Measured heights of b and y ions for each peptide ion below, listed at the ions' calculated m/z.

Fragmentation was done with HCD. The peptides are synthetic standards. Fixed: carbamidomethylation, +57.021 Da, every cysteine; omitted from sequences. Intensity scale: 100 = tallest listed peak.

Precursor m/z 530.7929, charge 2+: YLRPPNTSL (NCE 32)
132.1019	49	y1
219.1339	73	y2
265.6579	4	b4++
277.1547	23	b2
314.1843	2	b5++
320.1816	5	y3
371.2057	15	b6++
421.7296	32	b7++
433.2558	94	b3
434.2245	5	y4
465.2456	23	b8++
530.3085	12	b4
531.2773	8	y5
628.3301	58	y6
741.4042	100	b6
784.4312	81	y7
842.4519	64	b7
897.5153	21	y8
929.4839	36	b8

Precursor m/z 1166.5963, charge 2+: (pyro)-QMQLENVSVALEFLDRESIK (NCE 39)
147.1128	4	y1
243.0798	11	b2
260.1969	2	y2
347.2289	2	y3
371.1384	100	b3
476.2715	1	y4
484.2224	23	b4
613.2650	9	b5
632.3726	19	y5
727.3079	2	b6
747.3995	3	y6
826.3763	9	b7
860.4836	3	y7
1007.5520	9	y8
1136.5946	6	y9
1249.6787	8	y10
1320.7158	16	y11
1419.7842	6	y12
1506.8163	21	y13
1605.8846	5	y14
1719.9276	6	y15
1848.9702	2	y16

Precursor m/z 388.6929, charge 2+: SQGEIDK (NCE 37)
147.1128	52	y1
216.0979	18	b2
262.1397	100	y2
273.1194	3	b3
375.2238	31	y3
504.2664	4	y4
561.2878	26	y5

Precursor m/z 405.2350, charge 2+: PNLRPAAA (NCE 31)
161.0921	9	y2
212.1030	15	b2
289.6741	4	b5++
325.1870	12	b3
329.1819	10	y4
360.7112	4	b7++
481.2881	4	b4
485.2831	11	y5
598.3671	40	y6
649.3780	11	b6
712.4100	100	y7
720.4152	10	b7

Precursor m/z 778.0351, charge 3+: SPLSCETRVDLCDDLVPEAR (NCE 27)
175.1190	4	y1
185.0921	23	b2
236.6293	6	y4++
246.1561	18	y2
298.1761	17	b3
385.2082	9	b4
466.2187	4	b8++
472.2514	59	y4
515.7529	1	b9++
537.7479	3	y9++
545.2388	2	b5
571.3198	18	y5
573.2664	13	b10++
629.8085	4	b11++
674.2814	2	b6
684.4039	16	y6
709.8238	3	b12++
767.3372	6	b13++
775.3291	2	b7
779.3881	5	y13++
799.4308	14	y7
824.8507	25	b14++
829.9120	16	y14++
881.3928	8	b15++
894.4332	12	y15++
914.4578	15	y8
930.9269	5	b16++
931.4302	7	b8
974.4486	37	y16++
1017.9646	100	y17++
1030.4987	3	b9
1074.4884	49	y9
1123.0330	1	y19++
1145.5255	5	b10
1187.5725	6	y10
1258.6096	6	b11
1302.5995	2	y11
1401.6678	2	y12
1648.6941	3	b14

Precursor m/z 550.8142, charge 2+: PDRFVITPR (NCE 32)
175.1190	35	y1
213.0870	6	b2
272.1717	11	y2
369.1881	11	b3
373.2194	7	y3
444.7743	100	y7++
486.3035	12	y4
502.2878	22	y8++
585.3719	15	y5
728.4090	13	b6
732.4403	28	y6
829.4567	16	b7

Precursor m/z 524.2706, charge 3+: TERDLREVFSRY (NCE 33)
182.0812	2	y1
231.0975	2	b2
386.2090	4	b6++
387.1987	2	b3
425.2143	2	y3
450.7303	2	b7++
478.7511	2	y7++
500.2645	2	b8++
502.2256	60	b4
535.2931	100	y8++
572.2827	8	y4
573.7988	2	b9++
592.8066	3	y9++
615.3097	1	b5
617.3148	2	b10++
671.3511	4	y5
800.3937	4	y6

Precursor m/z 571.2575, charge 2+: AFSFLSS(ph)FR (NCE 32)
175.1190	22	y1
219.1128	100	b2
306.1448	42	b3
322.1874	44	y2
453.2133	6	b4
489.1857	11	y3
576.2178	23	y4
689.3018	56	y5
836.3702	28	y6
923.4023	71	y7

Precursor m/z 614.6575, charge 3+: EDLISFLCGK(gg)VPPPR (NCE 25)
233.6423	14	y4++
245.0768	16	b2
272.1717	2	y2
283.1765	1	y5++
358.1609	16	b3
369.2245	8	y3
432.7561	1	y7++
466.2773	100	y4
471.2449	4	b4
512.7715	11	y8++
565.3456	9	y5
569.3135	13	y9++
639.3134	2	b10++
642.8477	14	y10++
686.3637	59	y11++
742.9058	17	y12++
799.4478	8	y13++
818.4294	2	b7
864.5050	7	y7
1024.5356	6	y8
1035.4816	1	b9
1376.6879	1	b11